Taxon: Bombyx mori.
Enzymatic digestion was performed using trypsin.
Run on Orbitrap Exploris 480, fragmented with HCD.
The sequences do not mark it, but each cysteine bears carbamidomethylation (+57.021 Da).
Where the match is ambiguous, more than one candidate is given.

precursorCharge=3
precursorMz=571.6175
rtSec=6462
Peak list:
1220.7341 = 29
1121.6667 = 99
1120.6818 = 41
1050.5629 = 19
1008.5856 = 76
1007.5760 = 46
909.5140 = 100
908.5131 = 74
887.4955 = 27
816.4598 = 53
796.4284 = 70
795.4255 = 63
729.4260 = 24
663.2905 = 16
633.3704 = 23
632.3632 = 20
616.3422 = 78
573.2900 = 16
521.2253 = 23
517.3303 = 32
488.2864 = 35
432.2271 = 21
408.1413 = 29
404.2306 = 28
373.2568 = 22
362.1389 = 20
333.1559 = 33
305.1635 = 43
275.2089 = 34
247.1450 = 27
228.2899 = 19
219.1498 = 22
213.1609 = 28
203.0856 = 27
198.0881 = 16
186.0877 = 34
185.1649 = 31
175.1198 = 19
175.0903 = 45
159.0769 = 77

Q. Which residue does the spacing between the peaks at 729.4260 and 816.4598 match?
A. Gap of 87.0338 observed, consistent with residue mass 87.0320 for serine (S).

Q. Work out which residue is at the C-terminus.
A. Arginine, written R.

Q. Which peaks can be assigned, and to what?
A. a2 175.0903, y1 175.1198, b2 203.0856, MTE internal 362.1389, y3 373.2568, y4 488.2864, y5 616.3422, b6 663.2905, y6 729.4260, y7 816.4598, y8 887.4955, y9 1050.5629

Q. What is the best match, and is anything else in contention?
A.
1. AMMTEVYASIQDVVR | 99%
Apparently also in the isolation window: GTGGAFVLVLYDEIKK, 3+, precursor 570.66. Ions: b2 159.0769, y2 275.2089, y5 632.3632, y6 795.4255, y7 908.5131, y8 1007.5760